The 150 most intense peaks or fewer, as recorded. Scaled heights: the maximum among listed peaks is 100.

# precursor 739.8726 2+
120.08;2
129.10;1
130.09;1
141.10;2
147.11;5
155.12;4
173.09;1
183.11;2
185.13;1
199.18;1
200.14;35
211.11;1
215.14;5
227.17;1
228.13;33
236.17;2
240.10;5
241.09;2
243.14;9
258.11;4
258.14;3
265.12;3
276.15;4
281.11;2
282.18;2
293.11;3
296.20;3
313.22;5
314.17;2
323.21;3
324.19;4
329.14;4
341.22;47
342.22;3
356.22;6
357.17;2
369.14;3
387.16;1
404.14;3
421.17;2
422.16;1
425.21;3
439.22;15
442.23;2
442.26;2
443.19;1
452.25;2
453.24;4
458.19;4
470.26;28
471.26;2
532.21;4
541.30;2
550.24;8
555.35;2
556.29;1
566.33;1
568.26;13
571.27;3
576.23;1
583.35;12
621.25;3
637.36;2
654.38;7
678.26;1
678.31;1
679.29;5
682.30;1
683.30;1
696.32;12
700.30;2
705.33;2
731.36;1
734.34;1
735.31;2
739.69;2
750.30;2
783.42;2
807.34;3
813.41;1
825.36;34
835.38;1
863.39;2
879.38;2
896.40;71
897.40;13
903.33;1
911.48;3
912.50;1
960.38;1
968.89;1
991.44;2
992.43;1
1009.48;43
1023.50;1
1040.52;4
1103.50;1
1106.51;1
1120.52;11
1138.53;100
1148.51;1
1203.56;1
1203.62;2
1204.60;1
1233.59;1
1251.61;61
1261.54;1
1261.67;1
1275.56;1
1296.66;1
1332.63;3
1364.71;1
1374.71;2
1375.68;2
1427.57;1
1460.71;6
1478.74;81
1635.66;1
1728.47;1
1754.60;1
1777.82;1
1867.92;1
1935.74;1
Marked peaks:
- 147.11: y1
- 276.15: y2
- 439.22: y3
- 568.26: y4
- 696.32: y5
- 825.36: y6
- 896.40: y7
- 1009.48: y8
- 1138.53: y9
- 1251.61: y10
- 228.13: b2
- 341.22: b3
- 470.26: b4
- 583.35: b5
- 654.38: b6
- 783.42: b7
- 911.48: b8
- 1040.52: b9
- 1332.63: b11
- 130.09: y1-NH3
- 258.14: y2-H2O
- 678.31: y5-H2O
- 679.29: y5-NH3
- 807.34: y6-H2O
- 879.38: y7-NH3
- 1120.52: y9-H2O
- 1233.59: y10-H2O
- 323.21: b3-H2O
- 324.19: b3-NH3
- 452.25: b4-H2O
- 453.24: b4-NH3
- 637.36: b6-NH3
- 1023.50: b9-NH3
- 200.14: a2
- 313.22: a3
- 442.26: a4
- 555.35: a5
- 731.36: p-NH3 2+
- 1478.74: p
- 199.18: LI-CO internal
- 227.17: LI internal
- 240.10: EQ-H2O internal
- 258.11: EQ internal
- 265.12: EY-CO internal
- 293.11: EY internal
- 329.14: AEQ internal
- 356.22: LIE internal
- 442.23: IAEQ internal
- 342.22: b3 M+1
- 471.26: b4 M+1
- 897.40: y7 M+1
Peptide candidates:
1. NLIEIAEQEYEK 99%
Monoisotopic mass: 1477.7300 Da; Matched intensity: 84%; Backbone bonds with an ion: 10 of 11; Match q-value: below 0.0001; Precursor neutral mass: 1477.731 Da; Order taken from the database: N1-L2

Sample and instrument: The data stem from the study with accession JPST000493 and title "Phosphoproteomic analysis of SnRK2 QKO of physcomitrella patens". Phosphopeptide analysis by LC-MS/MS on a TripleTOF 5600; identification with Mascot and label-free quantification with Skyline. Sample details: organism: Physcomitrella patens. Proteolytic enzyme: trypsin. For these measurements the instrument was TripleTOF 5600.